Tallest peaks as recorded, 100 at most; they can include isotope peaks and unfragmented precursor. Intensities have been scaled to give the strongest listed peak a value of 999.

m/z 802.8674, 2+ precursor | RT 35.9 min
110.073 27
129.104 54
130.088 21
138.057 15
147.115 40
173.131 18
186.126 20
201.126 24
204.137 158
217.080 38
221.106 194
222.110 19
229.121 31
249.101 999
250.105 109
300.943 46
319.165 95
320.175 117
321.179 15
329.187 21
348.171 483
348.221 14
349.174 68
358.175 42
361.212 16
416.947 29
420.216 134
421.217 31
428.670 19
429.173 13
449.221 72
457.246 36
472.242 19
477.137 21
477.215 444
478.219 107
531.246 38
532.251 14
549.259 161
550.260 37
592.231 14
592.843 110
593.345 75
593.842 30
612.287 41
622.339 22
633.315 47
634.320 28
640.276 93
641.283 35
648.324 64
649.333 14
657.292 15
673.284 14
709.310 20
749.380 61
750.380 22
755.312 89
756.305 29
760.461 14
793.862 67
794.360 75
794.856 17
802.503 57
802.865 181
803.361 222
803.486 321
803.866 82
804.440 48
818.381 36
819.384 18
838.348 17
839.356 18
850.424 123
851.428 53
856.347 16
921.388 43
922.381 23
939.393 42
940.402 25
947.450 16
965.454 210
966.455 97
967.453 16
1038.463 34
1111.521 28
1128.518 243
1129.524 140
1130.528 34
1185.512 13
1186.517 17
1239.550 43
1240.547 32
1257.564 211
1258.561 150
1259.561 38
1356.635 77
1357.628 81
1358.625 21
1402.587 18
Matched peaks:
imm H 110.073
y1-H2O 129.104
y1-NH3 130.088
y1 147.115
internal TV-CO 173.131
y2-H2O 186.126
internal TV 201.126
y2 204.137
a2 221.106
a2 M+1 222.110
internal VE 229.121
b2 249.101
b2 M+1 250.105
y3 319.165
a3 320.175
a3 M+1 321.179
b3 348.171
b3 M+1 349.174
y4 420.216
y4 M+1 421.217
a4 449.221
b4 477.215
b4 M+1 478.219
y5-H2O 531.246
y5-H2O M+1 532.251
y5 549.259
y5 M+1 550.260
a5 612.287
b5 640.276
b5 M+1 641.283
y6 648.324
y6 M+1 649.333
y7 749.380
y7 M+1 750.380
b6 755.312
precursor-H2O^2 793.862
precursor-NH3^2 794.360
precursor-NH3^2 M+1 794.856
precursor^2 802.865
precursor^2 M+1 803.361
precursor^2 M+2 803.866
b7-H2O 838.348
b7-H2O M+1 839.356
y8 850.424
y8 M+1 851.428
b8-H2O 939.393
b8-H2O M+1 940.402
y9-H2O 947.450
y9 965.454
y9 M+1 966.455
y9 M+2 967.453
b9-H2O 1038.463
y10 1128.518
y10 M+1 1129.524
y10 M+2 1130.528
b10 1185.512
b10 M+1 1186.517
y11-H2O 1239.550
y11-H2O M+1 1240.547
y11 1257.564
y11 M+1 1258.561
y11 M+2 1259.561
y12 1356.635
y12 M+1 1357.628
y12 M+2 1358.625
Sequence: [Gln->pyro-Glu]-QHVEYDTTVETDGK (confidence 0.99)
Chemical formula: C68H101N17O28
Calculated mass: 1603.7002 Da
Precursor mass error: +12.5 ppm

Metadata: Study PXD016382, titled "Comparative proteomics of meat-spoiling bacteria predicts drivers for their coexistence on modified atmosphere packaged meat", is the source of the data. Experimental condition: material: bacterial cells; medium: meat simulation medium; time: exponential growth phase. Peptides were produced with trypsin as the protease. These are HCD spectra acquired on Q Exactive HF-X.